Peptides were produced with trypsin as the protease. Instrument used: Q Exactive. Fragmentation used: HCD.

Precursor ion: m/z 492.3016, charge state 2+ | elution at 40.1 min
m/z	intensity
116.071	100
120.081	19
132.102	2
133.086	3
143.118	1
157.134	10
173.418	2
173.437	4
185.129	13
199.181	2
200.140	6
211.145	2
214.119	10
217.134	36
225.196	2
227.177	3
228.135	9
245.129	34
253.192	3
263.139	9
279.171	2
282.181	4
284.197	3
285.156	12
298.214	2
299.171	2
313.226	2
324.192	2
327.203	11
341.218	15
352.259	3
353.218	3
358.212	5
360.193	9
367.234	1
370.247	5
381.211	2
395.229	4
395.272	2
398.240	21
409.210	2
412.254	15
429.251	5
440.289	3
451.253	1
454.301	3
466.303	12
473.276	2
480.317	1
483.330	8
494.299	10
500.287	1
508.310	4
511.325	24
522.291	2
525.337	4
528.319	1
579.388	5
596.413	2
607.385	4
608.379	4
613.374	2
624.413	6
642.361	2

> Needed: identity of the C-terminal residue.
Proline, P.

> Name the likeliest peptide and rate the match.
LAVNLIPFP (99%)

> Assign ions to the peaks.
116.07 y1, 263.14 y2, 360.19 y3, 473.28 y4, 185.13 b2, 284.20 b3, 398.24 b4, 511.33 b5, 624.41 b6, 245.13 y2-H2O, 381.21 b4-NH3, 494.30 b5-NH3, 607.39 b6-NH3, 157.13 a2, 370.25 a4, 483.33 a5, 596.41 a6, 199.18 internal-LI-CO, 200.14 internal-NL-CO, 211.15 internal-IP, 214.12 internal-VN, 227.18 internal-LI, 228.14 internal-NL, 285.16 internal-AVN, 327.20 internal-VNL, 341.22 internal-NLI, 358.21 internal-IPF, 440.29 internal-VNLI, 120.08 imm(F)

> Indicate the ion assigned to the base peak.
m/z: 116.071 | Ion: y1 | Description: the last residue (P), charge 1+

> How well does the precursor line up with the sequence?
Referenced to the computed m/z of 492.2999, the error is +3.5 ppm.